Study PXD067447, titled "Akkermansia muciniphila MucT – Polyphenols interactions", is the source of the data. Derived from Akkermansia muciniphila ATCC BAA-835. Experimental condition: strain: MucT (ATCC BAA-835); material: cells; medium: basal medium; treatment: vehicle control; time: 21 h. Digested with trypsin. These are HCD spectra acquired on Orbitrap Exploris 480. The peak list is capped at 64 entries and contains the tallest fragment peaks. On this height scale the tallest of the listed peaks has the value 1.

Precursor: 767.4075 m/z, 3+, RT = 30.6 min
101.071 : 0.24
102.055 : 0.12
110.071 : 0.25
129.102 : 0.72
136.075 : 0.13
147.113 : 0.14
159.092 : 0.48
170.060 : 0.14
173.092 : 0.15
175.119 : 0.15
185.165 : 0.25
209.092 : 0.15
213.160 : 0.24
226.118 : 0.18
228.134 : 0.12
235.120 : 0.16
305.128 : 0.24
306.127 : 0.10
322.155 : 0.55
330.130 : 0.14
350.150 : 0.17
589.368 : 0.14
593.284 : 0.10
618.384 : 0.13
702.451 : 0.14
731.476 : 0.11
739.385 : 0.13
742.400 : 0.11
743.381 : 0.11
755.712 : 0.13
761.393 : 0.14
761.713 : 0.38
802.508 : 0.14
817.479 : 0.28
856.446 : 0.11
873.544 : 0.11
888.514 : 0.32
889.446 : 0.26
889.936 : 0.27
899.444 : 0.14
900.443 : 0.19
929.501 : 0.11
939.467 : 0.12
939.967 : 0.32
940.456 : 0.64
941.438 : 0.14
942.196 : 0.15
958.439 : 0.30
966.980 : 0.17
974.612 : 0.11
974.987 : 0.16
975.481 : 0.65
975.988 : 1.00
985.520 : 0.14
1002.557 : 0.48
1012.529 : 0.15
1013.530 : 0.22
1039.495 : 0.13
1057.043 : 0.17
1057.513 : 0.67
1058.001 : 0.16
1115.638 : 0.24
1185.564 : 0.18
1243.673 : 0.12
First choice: EAELKEEEVQLNADLSKINK 99%
Mods: none; Intensity explained: 32%; Backbone bonds with an ion: 11 of 19; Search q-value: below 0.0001; Organism: Akkermansia muciniphila; Stretches of unproven order: E1-E3, K5-E8, S16-N19
Ions assigned: 129.102 y1-H2O, 1057.513 b9, 1002.557 y9, 888.514 y8, 958.439 b8, 817.479 y7, 101.071 immonium Q, 1115.638 y10, 1185.564 b10, 173.092 a2, 330.130 b3, 702.451 y6, 147.113 y1, 589.368 y5, 1039.495 b9-H2O, 102.055 a1, 856.446 y15-H2O(2+), 929.501 y16(2+), 593.284 b10(2+)